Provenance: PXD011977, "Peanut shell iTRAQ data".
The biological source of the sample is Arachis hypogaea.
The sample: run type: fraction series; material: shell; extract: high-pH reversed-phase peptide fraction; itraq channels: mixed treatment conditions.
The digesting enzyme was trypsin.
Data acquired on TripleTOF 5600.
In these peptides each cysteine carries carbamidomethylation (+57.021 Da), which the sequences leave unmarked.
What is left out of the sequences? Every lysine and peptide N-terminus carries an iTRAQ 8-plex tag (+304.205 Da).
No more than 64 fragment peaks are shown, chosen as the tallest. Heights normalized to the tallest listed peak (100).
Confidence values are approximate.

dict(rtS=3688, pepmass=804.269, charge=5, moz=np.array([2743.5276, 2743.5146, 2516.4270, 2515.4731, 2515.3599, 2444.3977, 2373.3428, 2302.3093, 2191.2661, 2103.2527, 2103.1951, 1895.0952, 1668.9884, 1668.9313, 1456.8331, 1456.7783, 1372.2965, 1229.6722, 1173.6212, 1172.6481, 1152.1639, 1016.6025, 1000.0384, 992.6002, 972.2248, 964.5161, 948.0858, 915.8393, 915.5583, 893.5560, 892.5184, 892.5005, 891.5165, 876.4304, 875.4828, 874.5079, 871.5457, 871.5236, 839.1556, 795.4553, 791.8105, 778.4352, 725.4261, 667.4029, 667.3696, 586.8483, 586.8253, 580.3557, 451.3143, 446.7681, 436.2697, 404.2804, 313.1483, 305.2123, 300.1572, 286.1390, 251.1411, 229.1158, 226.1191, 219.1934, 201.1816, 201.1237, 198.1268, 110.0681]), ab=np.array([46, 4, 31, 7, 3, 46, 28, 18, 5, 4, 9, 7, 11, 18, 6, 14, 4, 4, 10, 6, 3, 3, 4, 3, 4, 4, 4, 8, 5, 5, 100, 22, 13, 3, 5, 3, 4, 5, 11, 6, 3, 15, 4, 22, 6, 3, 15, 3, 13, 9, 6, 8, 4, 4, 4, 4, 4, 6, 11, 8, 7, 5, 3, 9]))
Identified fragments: y1 +K = 451.3143, y2 +E = 580.3557, y3 +S = 667.4029, y4 +Q = 795.4553, y5 +P = 892.5005, y23+++ = 892.5184, b1 +V = 404.2804, b5 = 871.5236, b5++ = 436.2697, b7 +WN(+0.98) = 1172.6481, b7++ = 586.8253, b8 +G = 1229.6722, b10 +LN = 1456.7783, b11++ +V = 778.4352, b12 +L = 1668.9313, b13++ +L = 891.5165, b14 +L = 1895.0952, b15++ +H = 1016.6025, b16 +A = 2103.1951, b17+++ +A = 725.4261, b18 +Q = 2302.3093, b19 +A = 2373.3428, b20 +A = 2444.3977, b21 +A = 2515.3599, b21+++ = 839.1556, b23 +LD = 2743.5146, y5-H2O = 874.5079, y5-NH3 = 875.4828, internal PQ = 226.1191, internal N(+0.98)GL = 286.1390, internal ALD = 300.1572, tag ion = 305.2123
Leading candidate: VVRPDWN(+0.98)GLNVLLLHAAQAAALDLGLVPQSEK
Reliability: 0.98
Mods: deamidation on N7
Molecular formula: C168[13C]14H298N48[15N]2O51
Monoisotopic mass: 4016.2672 Da